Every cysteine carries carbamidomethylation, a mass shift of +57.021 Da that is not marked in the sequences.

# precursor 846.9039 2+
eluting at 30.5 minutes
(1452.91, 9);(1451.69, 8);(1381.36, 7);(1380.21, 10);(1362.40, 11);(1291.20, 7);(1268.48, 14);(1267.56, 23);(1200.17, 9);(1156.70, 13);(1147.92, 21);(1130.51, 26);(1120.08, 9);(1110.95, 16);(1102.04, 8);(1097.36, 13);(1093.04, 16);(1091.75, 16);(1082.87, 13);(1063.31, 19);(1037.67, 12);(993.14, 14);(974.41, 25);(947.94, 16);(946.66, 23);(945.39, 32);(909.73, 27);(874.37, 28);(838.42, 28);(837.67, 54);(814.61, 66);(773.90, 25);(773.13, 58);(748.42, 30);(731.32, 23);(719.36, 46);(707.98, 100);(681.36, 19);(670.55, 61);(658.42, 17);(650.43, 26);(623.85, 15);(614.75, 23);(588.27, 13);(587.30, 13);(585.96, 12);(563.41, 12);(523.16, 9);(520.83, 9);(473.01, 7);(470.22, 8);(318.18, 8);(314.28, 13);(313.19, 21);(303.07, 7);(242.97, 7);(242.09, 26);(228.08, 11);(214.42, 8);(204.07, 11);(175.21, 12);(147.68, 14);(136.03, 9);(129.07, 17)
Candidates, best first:
- LQALHRPEPQEDME	99%
Molecular formula: C71H113N21O25S | Calculated mass: 1691.7937 Da | Precursor mass error: -0.3 ppm | Cleavages seen: 9 of 13 | Protein's organism: Mus musculus | Precursor neutral mass: 1691.793 Da | Order not shown by the fragments: L1-Q2, P7-E8, P9-Q10, M13-E14
Assigned peaks: y4 523.16; y6 748.42; y8 974.41; y9 1130.51; y10 1267.56; y12 1451.69; b2 242.09; b3 313.19; b5 563.41; b6 719.36; b8 945.39; b10²⁺ 585.96; b11²⁺ 650.43; b12²⁺ 707.98; y6-NH3 731.32; precursor-H2O²⁺ 837.67; y10 M+1 1268.48

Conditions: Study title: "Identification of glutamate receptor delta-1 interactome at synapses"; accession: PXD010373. The origin of the sample is Mus musculus. Conditions of this sample: strain: Swiss; material: brain synaptic membrane fraction; time: postnatal day 15; extract: immunoprecipitation, on-bead tryptic digest. The proteins underwent trypsin digestion. Instrument: Orbitrap Fusion Lumos, HCD. Fragment tolerance: 0.5 m/z.